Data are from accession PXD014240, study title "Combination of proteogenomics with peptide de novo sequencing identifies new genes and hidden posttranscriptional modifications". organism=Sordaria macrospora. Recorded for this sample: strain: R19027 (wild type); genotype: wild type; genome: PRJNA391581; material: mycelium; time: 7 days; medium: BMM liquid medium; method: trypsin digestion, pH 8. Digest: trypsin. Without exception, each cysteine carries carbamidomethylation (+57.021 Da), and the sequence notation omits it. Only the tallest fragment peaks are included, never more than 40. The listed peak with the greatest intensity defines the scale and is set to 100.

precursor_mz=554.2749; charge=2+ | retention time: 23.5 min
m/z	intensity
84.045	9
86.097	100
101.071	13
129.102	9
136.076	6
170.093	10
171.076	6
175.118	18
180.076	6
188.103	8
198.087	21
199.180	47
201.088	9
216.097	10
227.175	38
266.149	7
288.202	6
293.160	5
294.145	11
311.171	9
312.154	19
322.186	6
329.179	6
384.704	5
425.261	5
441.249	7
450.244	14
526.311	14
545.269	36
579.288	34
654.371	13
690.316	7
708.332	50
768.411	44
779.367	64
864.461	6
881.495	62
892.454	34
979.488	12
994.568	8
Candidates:
1) QSLAEEQFR, probability 0.99
Monoisotopic mass: 1106.5356 Da
Precursor error: -0.4 ppm
Explained intensity: 60%
Bond coverage: 8 of 8
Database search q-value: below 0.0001
Protein: Glycosyltransferase family 28 N-terminal domain-containing protein (SMACR_05173, A0A8S8ZVY4)
Species: Sordaria macrospora
Order not fixed by the main ion series: none
Peak assignments: y1 175.118, y2 322.186, y3 450.244, y4 579.288, y5 708.332, y6 779.367, y7 892.454, y8 979.488, b2 216.097, b3 329.179, y5-H2O 690.316, b2-H2O 198.087, b3-H2O 311.171, b3-NH3 312.154, a1 101.071, a2 188.103, p-H2O++ 545.269, int AE 201.088, Imm-E-H2O 84.045, Imm-L/I 86.097
Likely interfering peptide: ILLNQTHLR/2 at m/z 554.34, with b2 227.175, y2 288.202, y3 425.261, y4 526.311, y5 654.371, y6 768.411, y7 881.495